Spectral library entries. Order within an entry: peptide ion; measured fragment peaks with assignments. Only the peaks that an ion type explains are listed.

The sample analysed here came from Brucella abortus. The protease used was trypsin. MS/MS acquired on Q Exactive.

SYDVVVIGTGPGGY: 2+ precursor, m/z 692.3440
136.077   310 Imm-Y
155.082   228 int GP
187.108   89 int DV-CO
199.144   75 int VV
212.103   222 int GPG
215.103   100 int DV
223.109   440 a_2
251.104   106 b_2
269.126   230 int GPGG
314.169   88 int DVV
366.130   847 b_3
393.178   999 y_4
437.200   113 a_4
447.186   110 b_4-H2O
450.199   604 y_5
465.198   580 b_4
546.254   271 b_5-H2O
564.262   463 b_5
590.259   302 y_7-H2O
608.266   447 y_7
721.352   261 y_8
Match confidence: confident

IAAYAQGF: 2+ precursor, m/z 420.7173
120.081   999 Imm-F
136.076   282 Imm-Y
157.134   485 a_2
166.087   989 y_1
185.129   777 b_2
200.104   135 int AQ
207.113   142 int AY-CO
223.109   209 y_2
235.108   161 int AY
256.166   311 b_3
334.145   45 y_3-NH3
377.181   133 int AAYA
490.267   35 b_5
Match confidence: confident